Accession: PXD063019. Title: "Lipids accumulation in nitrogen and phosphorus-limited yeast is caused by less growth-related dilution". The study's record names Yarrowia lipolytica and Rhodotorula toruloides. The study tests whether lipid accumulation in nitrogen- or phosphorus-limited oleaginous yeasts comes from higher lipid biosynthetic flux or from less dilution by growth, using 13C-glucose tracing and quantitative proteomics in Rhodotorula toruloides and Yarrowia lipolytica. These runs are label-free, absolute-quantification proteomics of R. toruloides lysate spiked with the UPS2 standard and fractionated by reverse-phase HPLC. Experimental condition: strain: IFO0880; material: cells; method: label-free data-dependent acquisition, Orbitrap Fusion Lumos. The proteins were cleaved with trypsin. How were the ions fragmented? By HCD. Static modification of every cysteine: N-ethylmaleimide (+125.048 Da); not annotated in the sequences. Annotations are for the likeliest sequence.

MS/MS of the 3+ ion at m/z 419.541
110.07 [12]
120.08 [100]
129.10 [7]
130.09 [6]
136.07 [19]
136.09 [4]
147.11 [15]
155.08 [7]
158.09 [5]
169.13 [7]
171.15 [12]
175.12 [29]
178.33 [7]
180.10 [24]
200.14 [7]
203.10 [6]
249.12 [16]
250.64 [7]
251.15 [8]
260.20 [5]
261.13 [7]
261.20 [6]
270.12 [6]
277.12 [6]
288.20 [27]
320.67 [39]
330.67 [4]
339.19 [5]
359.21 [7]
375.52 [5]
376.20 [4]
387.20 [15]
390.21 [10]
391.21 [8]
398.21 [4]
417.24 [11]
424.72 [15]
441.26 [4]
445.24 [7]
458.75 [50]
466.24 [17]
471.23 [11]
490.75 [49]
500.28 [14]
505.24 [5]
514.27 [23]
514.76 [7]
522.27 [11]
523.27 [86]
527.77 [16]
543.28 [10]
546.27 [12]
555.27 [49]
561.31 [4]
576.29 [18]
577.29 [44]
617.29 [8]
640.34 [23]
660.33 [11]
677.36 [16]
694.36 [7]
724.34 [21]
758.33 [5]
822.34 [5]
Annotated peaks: 175.12: y1; 288.20: y2; 677.36: y5; 339.19: y5^2+; 417.24: y6^2+; 490.75: y7^2+; 555.27: y8^2+; 277.12: b2; 158.09: y1-17; 660.33: y5-17; 330.67: y5-17^2+; 458.75: y7-64^2+; 523.27: y8-64^2+; 546.27: y8-18^2+; 249.12: a2; 398.21: precursor-64^3+; 120.08: imm. F; 136.07: imm. Y
Ranking:
1) FEM[Oxidation]RPYEIR (firm)
Chemical formula: C56H85N15O16S | Theoretical neutral mass: 1255.6019 Da | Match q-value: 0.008 | Measured neutral mass: 1255.601 Da | Residues the ladder does not order: P5-E7